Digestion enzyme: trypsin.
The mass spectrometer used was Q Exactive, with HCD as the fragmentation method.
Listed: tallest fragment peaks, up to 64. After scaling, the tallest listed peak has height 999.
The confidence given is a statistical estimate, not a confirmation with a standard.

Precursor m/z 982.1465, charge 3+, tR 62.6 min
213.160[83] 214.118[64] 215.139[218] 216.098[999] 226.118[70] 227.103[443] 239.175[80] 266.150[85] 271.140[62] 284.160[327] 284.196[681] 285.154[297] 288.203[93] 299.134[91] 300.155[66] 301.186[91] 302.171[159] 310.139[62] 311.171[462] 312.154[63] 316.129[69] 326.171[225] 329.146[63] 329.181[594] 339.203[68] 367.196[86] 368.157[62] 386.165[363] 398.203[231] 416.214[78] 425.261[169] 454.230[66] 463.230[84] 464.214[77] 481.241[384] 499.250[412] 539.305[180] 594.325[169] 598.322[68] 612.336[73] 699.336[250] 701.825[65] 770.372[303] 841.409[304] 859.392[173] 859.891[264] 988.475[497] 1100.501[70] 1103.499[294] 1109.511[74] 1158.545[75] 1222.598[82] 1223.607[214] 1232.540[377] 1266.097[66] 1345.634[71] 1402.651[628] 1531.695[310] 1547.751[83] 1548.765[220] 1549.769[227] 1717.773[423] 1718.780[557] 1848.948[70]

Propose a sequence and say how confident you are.
NTLSTIVDVNGIWEGIEDFAAC[Carbamidomethyl]NHLR (99%)

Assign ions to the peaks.
| m/z | ion |
|---|---|
| 288.203 | y2 |
| 425.261 | y3 |
| 539.305 | y4 |
| 699.336 | y5 |
| 770.372 | y6 |
| 841.409 | y7 |
| 988.475 | y8 |
| 1103.499 | y9 |
| 1232.540 | y10 |
| 1345.634 | y11 |
| 1402.651 | y12 |
| 701.825 | y12²⁺ |
| 1531.695 | y13 |
| 1717.773 | y14 |
| 859.392 | y14²⁺ |
| 216.098 | b2 |
| 329.181 | b3 |
| 416.214 | b4 |
| 311.171 | b3-H2O |
| 312.154 | b3-NH3 |
| 398.203 | b4-H2O |
| 499.250 | b5-H2O |
| 612.336 | b6-H2O |
| 301.186 | a3 |
| 213.160 | internal IV |
| 214.118 | internal VN |
| 215.139 | internal TL |
| 271.140 | internal VNG |
| 284.160 | internal TLS-H2O |
| 285.154 | internal NGI |
| 300.155 | internal EGI |
| 302.171 | internal TLS |
| 316.129 | internal WE |
| 329.146 | internal DVN |
| 386.165 | internal DVNG |
| 859.891 | y14²⁺ M+1 |
| 1718.780 | y14 M+1 |

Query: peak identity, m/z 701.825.
The signal at m/z 701.825 corresponds to y12²⁺, namely the last 12 residues (GIEDFAACNHLR), charge 2+.